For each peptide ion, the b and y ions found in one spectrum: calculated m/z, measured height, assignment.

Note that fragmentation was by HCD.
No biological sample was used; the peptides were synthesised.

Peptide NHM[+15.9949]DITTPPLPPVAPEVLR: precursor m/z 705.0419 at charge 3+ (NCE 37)
175.119=37 "y1"
252.109=22 "b2"
307.187=6 "y5 2+"
387.271=7 "y3"
399.145=6 "b3"
440.766=30 "y8 2+"
489.293=100 "y9 2+"
514.171=13 "b4"
613.367=44 "y5"
627.255=19 "b5"
642.887=15 "y12 2+"
684.404=46 "y6"
728.303=6 "b6"
783.472=15 "y7"
829.351=14 "b7"
880.525=92 "y8"
977.578=88 "y9"
1090.662=7 "y10"
1187.715=8 "y11"

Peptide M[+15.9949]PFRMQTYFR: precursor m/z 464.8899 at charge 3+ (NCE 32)
175.119=19 "y1"
243.129=1 "y3 2+"
245.095=1 "b2"
274.636=1 "b4 2+"
293.653=1 "y4 2+"
322.187=23 "y2"
392.164=1 "b3"
423.202=2 "y6 2+"
485.251=27 "y3"
501.253=16 "y7 2+"
574.787=52 "y8 2+"
586.298=27 "y4"
623.313=100 "y9 2+"
679.305=1 "b5"
714.357=6 "y5"
845.397=6 "y6"

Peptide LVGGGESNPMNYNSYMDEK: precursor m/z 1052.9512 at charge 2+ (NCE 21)
147.113=5 "y1"
213.160=4 "b2"
276.155=13 "y2"
327.203=3 "b4"
391.182=13 "y3"
513.267=14 "b6"
522.223=16 "y4"
600.299=8 "b7"
685.286=8 "y5"
714.342=45 "b8"
772.318=14 "y6"
886.361=22 "y7"
889.853=4 "y15 2+"
918.364=9 "y16 2+"
942.435=10 "b10"
946.875=80 "y17 2+"
996.409=10 "y18 2+"
1049.424=22 "y8"
1056.478=8 "b11"
1163.467=21 "y9"
1219.541=11 "b12"
1294.508=4 "y10"
1333.584=6 "b13"
1391.561=100 "y11"
1420.616=6 "b14"
1505.604=14 "y12"
1583.679=7 "b15"
1592.636=18 "y13"
1721.678=3 "y14"
1829.747=6 "b17"
1892.743=8 "y17"

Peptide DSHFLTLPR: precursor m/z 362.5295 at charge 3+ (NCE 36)
136.589=3 "y2 2+"
175.119=100 "y1"
272.172=73 "y2"
340.125=35 "b3"
385.256=17 "y3"
486.303=12 "y4"
487.194=13 "b4"

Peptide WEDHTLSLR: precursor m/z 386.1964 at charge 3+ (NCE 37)
175.119=100 "y1"
288.203=30 "y2"
363.716=13 "y6 2+"
375.235=83 "y3"
421.230=2 "y7 2+"
488.319=68 "y4"
589.367=96 "y5"
726.426=10 "y6"
841.453=2 "y7"

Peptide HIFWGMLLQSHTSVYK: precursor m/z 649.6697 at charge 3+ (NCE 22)
147.113=21 "y1"
251.150=45 "b2"
398.219=6 "b3"
496.277=5 "y4"
499.768=6 "b8 2+"
531.783=6 "y9 2+"
607.313=8 "b10 2+"
682.356=8 "y12 2+"
726.366=6 "b12 2+"
775.395=9 "y13 2+"
819.417=9 "b14 2+"
821.415=19 "y7"
848.929=100 "y14 2+"
900.948=7 "b15 2+"
905.471=24 "y15 2+"
949.474=16 "y8"
998.528=7 "b8"

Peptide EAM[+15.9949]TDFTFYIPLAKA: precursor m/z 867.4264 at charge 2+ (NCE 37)
201.087=7 "b2"
218.150=29 "y2"
289.187=32 "y3"
348.122=11 "b3"
402.271=7 "y4"
449.170=1 "b4"
499.324=100 "y5"
564.197=2 "b5"
612.408=10 "y6"
711.265=1 "b6"
775.471=3 "y7"
812.313=1 "b7"
922.540=3 "y8"
959.382=1 "b8"
1023.587=3 "y9"
1170.656=2 "y10"
1285.683=1 "y11"
1386.730=1 "y12"